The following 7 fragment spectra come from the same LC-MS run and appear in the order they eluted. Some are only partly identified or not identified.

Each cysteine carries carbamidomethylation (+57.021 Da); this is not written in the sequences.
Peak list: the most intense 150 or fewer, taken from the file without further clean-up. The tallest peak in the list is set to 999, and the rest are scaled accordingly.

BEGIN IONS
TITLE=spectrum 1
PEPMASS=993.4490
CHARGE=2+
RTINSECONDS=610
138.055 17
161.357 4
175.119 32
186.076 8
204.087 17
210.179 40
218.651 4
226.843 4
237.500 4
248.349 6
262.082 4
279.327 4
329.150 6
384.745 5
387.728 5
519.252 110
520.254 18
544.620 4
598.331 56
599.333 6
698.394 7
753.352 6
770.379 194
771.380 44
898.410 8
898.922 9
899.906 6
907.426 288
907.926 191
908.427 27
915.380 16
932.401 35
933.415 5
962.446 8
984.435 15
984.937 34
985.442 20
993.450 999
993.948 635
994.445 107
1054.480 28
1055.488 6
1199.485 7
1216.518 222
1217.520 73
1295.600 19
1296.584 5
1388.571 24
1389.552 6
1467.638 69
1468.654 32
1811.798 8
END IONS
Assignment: GDVGIRGDP[+15.9949]GNP[+15.9949]GQDSQER [possible]
Annotated peaks: 175.119 -> y1, 329.150 -> b4, 519.252 -> y4, 520.254 -> y4 iso1, 598.331 -> b6, 599.333 -> b6 iso1, 753.352 -> b8-NH3, 770.379 -> b8, 771.380 -> b8 iso1, 898.410 -> y17-H2O²⁺, 907.426 -> y17²⁺, 907.926 -> y17²⁺ iso1, 908.427 -> y17²⁺ iso2, 915.380 -> y8-NH3, 932.401 -> y8, 984.435 -> p-H2O²⁺, 984.937 -> p-NH3²⁺, 985.442 -> p-NH3²⁺ iso1, 993.450 -> p²⁺, 993.948 -> p²⁺ iso1, 994.445 -> p²⁺ iso2, 1054.480 -> b11, 1055.488 -> b11 iso1, 1199.485 -> y11-NH3, 1216.518 -> y11, 1217.520 -> y11 iso1, 1388.571 -> y13, 1467.638 -> b15, 1811.798 -> b18

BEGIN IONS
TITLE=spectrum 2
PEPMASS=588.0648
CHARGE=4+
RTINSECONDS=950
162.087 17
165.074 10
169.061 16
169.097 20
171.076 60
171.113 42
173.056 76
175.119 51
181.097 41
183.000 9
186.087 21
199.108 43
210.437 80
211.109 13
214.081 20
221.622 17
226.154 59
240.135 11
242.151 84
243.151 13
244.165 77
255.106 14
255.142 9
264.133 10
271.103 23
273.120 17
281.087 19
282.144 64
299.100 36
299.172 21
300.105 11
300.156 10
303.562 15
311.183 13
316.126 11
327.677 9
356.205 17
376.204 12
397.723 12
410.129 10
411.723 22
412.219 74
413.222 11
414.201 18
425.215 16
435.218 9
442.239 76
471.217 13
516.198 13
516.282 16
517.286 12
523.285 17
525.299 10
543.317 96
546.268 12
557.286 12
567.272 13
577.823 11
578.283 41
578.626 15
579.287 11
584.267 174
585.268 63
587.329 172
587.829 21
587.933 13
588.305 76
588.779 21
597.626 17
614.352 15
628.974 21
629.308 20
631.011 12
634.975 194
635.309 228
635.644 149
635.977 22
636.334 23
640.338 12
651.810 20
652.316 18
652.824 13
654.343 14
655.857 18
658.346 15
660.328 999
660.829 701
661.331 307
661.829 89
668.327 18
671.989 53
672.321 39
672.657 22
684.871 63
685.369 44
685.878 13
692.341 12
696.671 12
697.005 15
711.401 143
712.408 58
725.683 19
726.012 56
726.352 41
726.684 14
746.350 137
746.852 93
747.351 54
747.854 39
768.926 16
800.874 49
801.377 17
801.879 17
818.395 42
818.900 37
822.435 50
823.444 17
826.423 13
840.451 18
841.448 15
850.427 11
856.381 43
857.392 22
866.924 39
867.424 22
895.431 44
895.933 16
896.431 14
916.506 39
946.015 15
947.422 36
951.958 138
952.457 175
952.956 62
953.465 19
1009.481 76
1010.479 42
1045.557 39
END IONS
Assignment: SAPTTPKEPAPTTTKEPAPTTPK isolated at M+1 [probable]
Elemental formula: C103H170N26O36 | Residues the ladder does not order: S1-T5, P6-E8, P9-A10, T14-K15, P19-T21, P22-K23
Annotated peaks: 226.154 -> y2-H2O, 244.165 -> y2, 299.172 -> y6-NH3²⁺, 356.205 -> y7²⁺, 411.723 -> y8-H2O²⁺, 412.219 -> y8-NH3²⁺, 525.299 -> y5-H2O, 543.317 -> y5, 614.352 -> y6, 631.011 -> y18³⁺, 636.334 -> y12²⁺, 640.338 -> b13²⁺, 684.871 -> y13²⁺, 685.369 -> y13²⁺ iso1, 711.401 -> y7, 712.408 -> y7 iso1, 768.926 -> y15²⁺, 822.435 -> y8-H2O, 823.444 -> y8-H2O iso1, 840.451 -> y8, 841.448 -> y8 iso1, 946.015 -> y18²⁺

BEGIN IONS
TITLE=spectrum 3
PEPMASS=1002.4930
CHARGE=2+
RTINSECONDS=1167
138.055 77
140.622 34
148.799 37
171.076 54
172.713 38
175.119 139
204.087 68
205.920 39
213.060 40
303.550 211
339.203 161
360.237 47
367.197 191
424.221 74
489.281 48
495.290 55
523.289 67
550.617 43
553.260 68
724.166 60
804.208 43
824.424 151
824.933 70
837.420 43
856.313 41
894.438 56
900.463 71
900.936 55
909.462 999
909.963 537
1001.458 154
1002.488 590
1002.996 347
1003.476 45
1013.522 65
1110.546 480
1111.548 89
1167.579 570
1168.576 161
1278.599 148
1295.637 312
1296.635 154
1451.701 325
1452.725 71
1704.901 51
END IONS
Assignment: GEP[+15.9949]GPVGVQGPP[+15.9949]GPAGEEGKR [likely]
Annotated peaks: 171.076 -> P[+15.9949]G internal, 175.119 -> y1, 360.237 -> y3, 367.197 -> P[+15.9949]GPV internal, 424.221 -> P[+15.9949]GPVG internal, 489.281 -> y4, 523.289 -> P[+15.9949]GPVGV internal, 553.260 -> b6, 824.424 -> y17²⁺, 824.933 -> y17²⁺ iso1, 837.420 -> b9, 894.438 -> b10, 900.463 -> y9, 900.936 -> y19-NH3²⁺, 909.462 -> y19²⁺, 909.963 -> y19²⁺ iso1, 1013.522 -> y10, 1110.546 -> y11, 1111.548 -> y11 iso1, 1167.579 -> y12, 1168.576 -> y12 iso1, 1278.599 -> y13-NH3, 1295.637 -> y13, 1296.635 -> y13 iso1, 1451.701 -> y15, 1704.901 -> y18

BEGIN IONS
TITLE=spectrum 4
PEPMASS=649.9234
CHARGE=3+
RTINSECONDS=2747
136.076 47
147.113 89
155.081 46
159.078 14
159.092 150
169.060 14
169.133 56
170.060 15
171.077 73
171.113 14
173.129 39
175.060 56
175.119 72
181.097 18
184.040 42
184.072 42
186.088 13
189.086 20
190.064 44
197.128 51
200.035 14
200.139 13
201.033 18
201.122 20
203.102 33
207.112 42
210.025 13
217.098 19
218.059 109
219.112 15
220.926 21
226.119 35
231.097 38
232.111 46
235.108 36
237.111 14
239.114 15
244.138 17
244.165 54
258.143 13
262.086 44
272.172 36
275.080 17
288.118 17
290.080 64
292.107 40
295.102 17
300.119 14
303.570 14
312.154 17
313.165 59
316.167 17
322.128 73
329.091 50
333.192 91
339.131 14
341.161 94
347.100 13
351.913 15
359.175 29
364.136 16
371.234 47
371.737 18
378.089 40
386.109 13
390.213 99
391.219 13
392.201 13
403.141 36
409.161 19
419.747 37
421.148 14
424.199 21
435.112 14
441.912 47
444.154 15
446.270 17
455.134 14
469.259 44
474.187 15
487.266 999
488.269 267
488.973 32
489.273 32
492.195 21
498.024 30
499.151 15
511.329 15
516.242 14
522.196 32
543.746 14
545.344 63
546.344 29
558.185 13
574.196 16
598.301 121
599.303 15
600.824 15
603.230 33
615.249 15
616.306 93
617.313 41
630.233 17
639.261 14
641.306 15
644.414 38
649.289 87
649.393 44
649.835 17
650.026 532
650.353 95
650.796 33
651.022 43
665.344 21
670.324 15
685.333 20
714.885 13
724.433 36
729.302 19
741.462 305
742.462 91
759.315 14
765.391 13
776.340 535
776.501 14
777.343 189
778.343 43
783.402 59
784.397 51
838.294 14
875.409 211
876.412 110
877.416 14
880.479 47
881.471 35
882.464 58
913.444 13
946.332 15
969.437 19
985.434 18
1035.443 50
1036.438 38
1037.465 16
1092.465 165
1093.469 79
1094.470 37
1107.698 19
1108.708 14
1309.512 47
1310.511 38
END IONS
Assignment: GN[+0.9840]FSTEGCGCVCEPGWK isolated at M+2 [probable]
Elemental formula: C80H116N22O29S3 | Residues the ladder does not order: G1-E6, G7-C8
Annotated peaks: 147.113 -> y1, 155.081 -> PG internal, 159.092 -> imm(W), 171.077 -> ST-H2O internal, 189.086 -> ST internal, 190.064 -> GC-CO internal, 203.102 -> TE-CO internal, 207.112 -> FS-CO internal, 217.098 -> FS-H2O internal, 218.059 -> GC internal, 231.097 -> TE internal, 235.108 -> FS internal, 244.138 -> y4²⁺, 262.086 -> CE-CO internal, 275.080 -> GCG internal, 288.118 -> TEG internal, 290.080 -> CE internal, 316.167 -> y2-NH3, 329.091 -> EGC-H2O internal, 333.192 -> y2, 341.161 -> PGW internal, 347.100 -> EGC internal, 378.089 -> CGC internal, 390.213 -> y3, 391.219 -> y3 iso1, 435.112 -> GCGC internal, 444.154 -> CEPG internal, 469.259 -> y4-H2O, 487.266 -> y4, 488.269 -> y4 iso1, 489.273 -> y4 iso2, 598.301 -> y5-H2O, 599.303 -> y5-H2O iso1, 616.306 -> y5, 617.313 -> y5 iso1, 759.315 -> y6-NH3, 776.340 -> y6, 777.343 -> y6 iso1, 778.343 -> y6 iso2, 875.409 -> y7, 876.412 -> y7 iso1, 877.416 -> y7 iso2, 1035.443 -> y8, 1036.438 -> y8 iso1, 1092.465 -> y9, 1093.469 -> y9 iso1, 1094.470 -> y9 iso2, 1309.512 -> y11, 1310.511 -> y11 iso1

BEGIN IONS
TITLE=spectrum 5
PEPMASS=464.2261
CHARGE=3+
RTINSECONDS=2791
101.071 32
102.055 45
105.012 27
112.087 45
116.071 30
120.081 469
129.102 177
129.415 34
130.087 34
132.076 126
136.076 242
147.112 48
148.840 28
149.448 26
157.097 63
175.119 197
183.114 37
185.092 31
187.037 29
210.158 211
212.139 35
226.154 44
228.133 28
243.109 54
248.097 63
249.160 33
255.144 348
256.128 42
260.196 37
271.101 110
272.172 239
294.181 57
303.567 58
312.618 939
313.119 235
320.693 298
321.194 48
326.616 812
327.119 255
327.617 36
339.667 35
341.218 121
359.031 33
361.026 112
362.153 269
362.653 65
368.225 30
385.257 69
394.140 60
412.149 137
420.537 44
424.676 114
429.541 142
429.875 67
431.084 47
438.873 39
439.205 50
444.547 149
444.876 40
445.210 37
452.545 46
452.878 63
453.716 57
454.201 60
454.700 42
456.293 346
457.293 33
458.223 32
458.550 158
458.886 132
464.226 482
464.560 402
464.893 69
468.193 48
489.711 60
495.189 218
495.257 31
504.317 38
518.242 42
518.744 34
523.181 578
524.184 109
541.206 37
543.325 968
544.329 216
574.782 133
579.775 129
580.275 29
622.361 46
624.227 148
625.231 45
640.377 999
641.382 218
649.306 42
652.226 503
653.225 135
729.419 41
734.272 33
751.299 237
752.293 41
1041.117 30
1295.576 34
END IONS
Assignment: NQLEEVPSALPR, carrying a calcium ion in place of two protons (+37.947 Da) at an undetermined site [probable]
Annotated peaks: 101.071 -> imm(Q), 102.055 -> imm(E), 112.087 -> imm(R-NH3), 157.097 -> PS-CO internal, 175.119 -> y1, 185.092 -> PS internal, 243.109 -> b2, 255.144 -> y2-NH3, 256.128 -> PSA internal, 272.172 -> y2, 320.693 -> y6²⁺, 321.194 -> y6²⁺ iso1, 368.225 -> y3-NH3, 385.257 -> y3, 453.716 -> y8²⁺, 456.293 -> y4, 457.293 -> y4 iso1, 458.223 -> p-H2O³⁺, 458.550 -> p-NH3³⁺, 458.886 -> p-NH3³⁺ iso1, 464.226 -> p³⁺, 464.560 -> p³⁺ iso1, 464.893 -> p³⁺ iso2, 518.242 -> y9²⁺, 518.744 -> y9²⁺ iso1, 543.325 -> y5, 544.329 -> y5 iso1, 574.782 -> y10²⁺, 622.361 -> y6-H2O, 624.227 -> a5, 625.231 -> a5 iso1, 640.377 -> y6, 641.382 -> y6 iso1, 652.226 -> b5, 653.225 -> b5 iso1, 734.272 -> b6-NH3, 751.299 -> b6

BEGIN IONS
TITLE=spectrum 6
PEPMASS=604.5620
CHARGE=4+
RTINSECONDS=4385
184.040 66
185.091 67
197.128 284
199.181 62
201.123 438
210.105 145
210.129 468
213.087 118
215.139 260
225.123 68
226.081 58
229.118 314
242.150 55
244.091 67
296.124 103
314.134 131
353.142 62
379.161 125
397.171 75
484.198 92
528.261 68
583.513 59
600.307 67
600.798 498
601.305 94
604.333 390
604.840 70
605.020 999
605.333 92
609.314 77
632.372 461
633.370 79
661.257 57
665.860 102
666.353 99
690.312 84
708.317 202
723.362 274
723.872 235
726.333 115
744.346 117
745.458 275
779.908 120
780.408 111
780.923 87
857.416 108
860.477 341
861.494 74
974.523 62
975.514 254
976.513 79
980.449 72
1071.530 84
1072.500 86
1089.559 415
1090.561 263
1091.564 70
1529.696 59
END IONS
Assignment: EISPDTTLLDLQNN[+0.9840]DISELRK [likely]; else EISPDTTLLDLQN[+0.9840]NDISELRK [unlikely]
Annotated peaks under the best match: 185.091 -> SP internal, 201.123 -> IS internal, 213.087 -> PD internal, 215.139 -> a2, 225.123 -> b2-H2O, 229.118 -> LD internal, 242.150 -> LQ internal, 296.124 -> PDT-H2O internal, 314.134 -> PDT internal, 600.307 -> p-NH3⁴⁺, 600.798 -> y10-NH3²⁺, 601.305 -> y10-NH3²⁺ iso1, 609.314 -> y10²⁺, 632.372 -> y5, 633.370 -> y5 iso1, 665.860 -> y11²⁺, 723.362 -> y12²⁺, 726.333 -> b7-H2O, 744.346 -> b7, 745.458 -> y6, 779.908 -> y13²⁺, 780.408 -> y13²⁺ iso1, 857.416 -> b8, 860.477 -> y7, 975.514 -> y8, 976.513 -> y8 iso1, 1071.530 -> y9-H2O, 1089.559 -> y9, 1090.561 -> y9 iso1, 1091.564 -> y9 iso2

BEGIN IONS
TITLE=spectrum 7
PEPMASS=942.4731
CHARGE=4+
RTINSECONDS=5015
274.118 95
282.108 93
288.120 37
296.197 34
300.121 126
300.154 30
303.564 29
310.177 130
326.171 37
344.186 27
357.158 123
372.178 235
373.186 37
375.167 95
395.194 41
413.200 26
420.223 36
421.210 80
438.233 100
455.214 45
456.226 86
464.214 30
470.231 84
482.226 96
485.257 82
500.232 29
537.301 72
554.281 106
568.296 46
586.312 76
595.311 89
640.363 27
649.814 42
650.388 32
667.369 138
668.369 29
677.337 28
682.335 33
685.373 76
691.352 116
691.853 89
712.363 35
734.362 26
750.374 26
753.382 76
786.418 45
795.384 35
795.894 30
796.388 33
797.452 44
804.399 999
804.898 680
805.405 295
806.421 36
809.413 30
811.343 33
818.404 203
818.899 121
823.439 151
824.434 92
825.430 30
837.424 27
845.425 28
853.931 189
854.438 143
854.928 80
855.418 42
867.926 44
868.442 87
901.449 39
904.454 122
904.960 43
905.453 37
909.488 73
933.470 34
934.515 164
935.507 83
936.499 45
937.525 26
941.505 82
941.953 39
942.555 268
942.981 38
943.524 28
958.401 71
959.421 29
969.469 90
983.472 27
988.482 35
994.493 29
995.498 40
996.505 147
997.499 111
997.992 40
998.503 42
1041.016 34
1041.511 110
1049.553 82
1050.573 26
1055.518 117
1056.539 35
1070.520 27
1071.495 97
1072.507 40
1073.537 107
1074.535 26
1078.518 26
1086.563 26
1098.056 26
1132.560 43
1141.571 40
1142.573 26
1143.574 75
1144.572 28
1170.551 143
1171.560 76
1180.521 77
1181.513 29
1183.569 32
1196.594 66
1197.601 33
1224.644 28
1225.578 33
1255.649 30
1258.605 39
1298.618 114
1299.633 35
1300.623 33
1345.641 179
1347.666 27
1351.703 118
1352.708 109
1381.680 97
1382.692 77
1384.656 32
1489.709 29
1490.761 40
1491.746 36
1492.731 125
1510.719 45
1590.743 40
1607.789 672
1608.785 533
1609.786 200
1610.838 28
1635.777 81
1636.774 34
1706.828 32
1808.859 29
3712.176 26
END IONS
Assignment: LEELTVTDATPDSLSLSWTVPEGQFDHFLVQYK isolated at M+1 [confident]
Elemental formula: C172H257N39O56 | Residues the ladder does not order: L1-E3, A9-T10, D12-L16, S17-W18, G23-Q24, Y32-K33
Annotated peaks: 274.118 -> SW internal, 282.108 -> PDS-H2O internal, 288.120 -> TDA internal, 300.121 -> PDS internal, 310.177 -> y2, 326.171 -> VPE internal, 344.186 -> a3, 357.158 -> SWT-H2O internal, 372.178 -> b3, 375.167 -> SWT internal, 413.200 -> PDSL internal, 420.223 -> y3-H2O, 421.210 -> y3-NH3, 438.233 -> y3, 485.257 -> b4, 500.232 -> PDSLS internal, 537.301 -> y4, 568.296 -> b5-H2O, 586.312 -> b5, 650.388 -> y5, 667.369 -> b6-H2O, 668.369 -> b6-H2O iso1, 682.335 -> y11-H2O²⁺, 685.373 -> b6, 691.352 -> y11²⁺, 691.853 -> y11²⁺ iso1, 786.418 -> b7, 795.384 -> y13-H2O²⁺, 797.452 -> y6, 804.399 -> y13²⁺, 804.898 -> y13²⁺ iso1, 805.405 -> y13²⁺ iso2, 845.425 -> y14-NH3²⁺, 853.931 -> y14²⁺, 854.438 -> y14²⁺ iso1, 901.449 -> b8, 904.454 -> y15²⁺, 904.960 -> y15²⁺ iso1, 934.515 -> y7, 988.482 -> y16-H2O²⁺, 1041.016 -> y17²⁺, 1041.511 -> y17²⁺ iso1, 1049.553 -> y8, 1055.518 -> b10-H2O, 1073.537 -> b10, 1074.535 -> b10 iso1, 1132.560 -> y19-NH3²⁺, 1196.594 -> y9, 1197.601 -> y9 iso1, 1298.618 -> y22²⁺, 1381.680 -> y11, 1382.692 -> y11 iso1, 1492.731 -> y12-H2O, 1510.719 -> y12, 1590.743 -> y13-NH3, 1607.789 -> y13, 1608.785 -> y13 iso1, 1609.786 -> y13 iso2, 1706.828 -> y14

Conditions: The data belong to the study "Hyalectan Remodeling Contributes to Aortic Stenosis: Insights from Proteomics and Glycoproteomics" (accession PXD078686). Species sampled: Homo sapiens. Human aortic valve leaflets from heart transplant donors (controls) and from patients with calcific aortic valve disease, the latter split into noncalcified and calcified regions, were profiled by extracellular matrix proteomics to study hyalectan remodelling. This dataset holds the guanidine hydrochloride (core matrisome) extracts. Sample details: material: aortic valve leaflet; extract: 4 M guanidine hydrochloride extract (core matrisome), deglycosylated. The digesting enzyme was trypsin. The peptide ions were fragmented by HCD; the mass spectrometer was Q Exactive HF.